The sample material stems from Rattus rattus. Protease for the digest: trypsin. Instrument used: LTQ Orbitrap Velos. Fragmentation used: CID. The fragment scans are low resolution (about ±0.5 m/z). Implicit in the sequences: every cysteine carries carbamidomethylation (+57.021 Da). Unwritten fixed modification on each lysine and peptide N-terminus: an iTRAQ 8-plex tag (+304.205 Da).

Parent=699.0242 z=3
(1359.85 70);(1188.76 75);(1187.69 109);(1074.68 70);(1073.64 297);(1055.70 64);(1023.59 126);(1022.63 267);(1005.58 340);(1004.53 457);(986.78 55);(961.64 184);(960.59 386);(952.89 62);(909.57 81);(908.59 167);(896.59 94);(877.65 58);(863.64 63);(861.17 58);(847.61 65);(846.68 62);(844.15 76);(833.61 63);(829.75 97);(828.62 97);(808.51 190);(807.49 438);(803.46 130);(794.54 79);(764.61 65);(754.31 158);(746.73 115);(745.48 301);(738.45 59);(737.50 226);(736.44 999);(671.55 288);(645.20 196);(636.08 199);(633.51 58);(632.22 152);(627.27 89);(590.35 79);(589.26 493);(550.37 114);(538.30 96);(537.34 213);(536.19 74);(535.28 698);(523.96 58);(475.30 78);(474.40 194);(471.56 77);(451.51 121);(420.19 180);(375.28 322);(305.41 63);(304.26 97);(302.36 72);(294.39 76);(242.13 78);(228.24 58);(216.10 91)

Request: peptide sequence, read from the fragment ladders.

The precursor m/z of 699.0242 at charge 3+ translates to a neutral mass of 2094.051 Da.

y series, reading in from the C-terminus, initial value water plus a proton (19.018):
y2 304.26: +285.24 = possibly E + R, or V + W (order not shown)
y3 375.28: +71.02 = A
y4 474.40: +99.12 = V
y5 589.26: +114.86 = D
y6 736.44: +147.18 = F
y7 807.49: +71.05 = A
y8 908.59: +101.10 = T
y9 1022.63: +114.04 = N
Subtract the last y ion from the whole peptide (MH+): 1072.43 = a stretch that the mass alone does not identify

b ladder, read from the N-terminal end, beginning with a proton (1.007):
b1 420.19: +419.18 = D with the terminal +304.21
b2 535.28: +115.09 = D
b3 632.22: +96.94 = P
b4 745.48: +113.26 = L/I
b5 846.68: +101.20 = T
b6 960.59: +113.91 = N
b7 1073.64: +113.05 = L/I
b8 1187.69: +114.05 = N
b10 1359.85: +172.16 = possibly A + T, or D + G (order not shown)

Combined: DDPLTNLNTAFDVA[285.24]. These steps give only the mass of each gap. L = Leu or Ile.

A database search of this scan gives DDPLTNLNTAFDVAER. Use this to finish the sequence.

ER weighs 285.144, for the gap of 285.24.
Its calculated mass is 2094.054 Da, and the precursor gives 2094.051.

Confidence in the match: confident
Peak labels: {"736.44": "y6", "535.28": "b2", "589.26": "y5", "807.49": "y7", "960.59": "b6", "375.28": "y3", "745.48": "b4", "1073.64": "b7", "671.55": "b10-H2O++", "1022.63": "y9", "737.50": "y6 isotope", "537.34": "b7++", "636.08": "b9-H2O++", "645.20": "b9++", "474.40": "y4", "808.51": "y7 isotope", "961.64": "b6 isotope", "420.19": "b1", "908.59": "y8", "754.31": "b11++", "632.22": "b3", "1023.59": "y9 isotope", "1187.69": "b8", "828.62": "b5-H2O", "304.26": "y2", "896.59": "b14++", "909.57": "y8 isotope", "590.35": "y5 isotope", "475.30": "y4 isotope", "1188.76": "b8 isotope", "536.19": "b2 isotope", "1359.85": "b10", "1074.68": "b7 isotope", "1055.70": "b7-H2O", "846.68": "b5", "861.17": "b13++"}